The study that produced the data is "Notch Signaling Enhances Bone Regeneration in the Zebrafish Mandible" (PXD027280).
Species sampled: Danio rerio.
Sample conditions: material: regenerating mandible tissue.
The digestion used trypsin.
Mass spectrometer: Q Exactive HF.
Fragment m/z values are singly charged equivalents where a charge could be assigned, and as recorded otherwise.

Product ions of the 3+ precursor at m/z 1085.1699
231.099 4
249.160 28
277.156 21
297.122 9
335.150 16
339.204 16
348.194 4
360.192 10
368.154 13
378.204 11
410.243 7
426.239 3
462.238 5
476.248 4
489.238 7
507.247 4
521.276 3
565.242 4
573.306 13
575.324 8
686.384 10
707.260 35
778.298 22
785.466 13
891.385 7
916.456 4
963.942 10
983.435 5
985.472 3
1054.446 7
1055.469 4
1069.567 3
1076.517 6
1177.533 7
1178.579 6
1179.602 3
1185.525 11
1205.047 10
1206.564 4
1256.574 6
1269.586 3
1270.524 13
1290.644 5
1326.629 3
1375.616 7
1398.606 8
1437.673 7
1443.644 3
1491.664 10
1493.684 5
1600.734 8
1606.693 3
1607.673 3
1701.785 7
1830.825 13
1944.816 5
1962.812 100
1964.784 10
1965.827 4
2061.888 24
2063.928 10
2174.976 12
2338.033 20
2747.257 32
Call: YITEPIQAYIVPSGDAHQSEYIAPC(+57.02)DC(+57.02)R - 99%
Elemental formula: C142H213N37O47S2
Precursor mass error: +0.7 ppm
Explained intensity: 64%
Bond coverage: 15 of 27
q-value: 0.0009
Protein: Xaa-Pro aminopeptidase 1 (xpnpep1, A0A286Y8E9)
Protein's organism: Danio rerio
Precursor neutral mass: 3252.488 Da
Labelled peaks: y17 at 1962.812 | y5 at 707.260 | y24 at 2747.257 | a2 at 249.160 | y18 at 2061.888 | y6 at 778.298 | b2 at 277.156 | y20 at 2338.033 | internal PIQ at 339.204 | y2 at 335.150 | internal PIQAY at 573.306 | y10 at 1270.524 | y19 at 2174.976 | b3 at 378.204 | b3-H2O at 360.192 | y21++ at 1205.047 | y7 at 891.385 | internal PIQA at 410.243 | y8 at 1054.446 | b4-H2O at 489.238 | y17-H2O at 1944.816 | internal TE at 231.099 | b4 at 507.247 | internal PSGDAH at 565.242 | internal AYI at 348.194 | y13 at 1606.693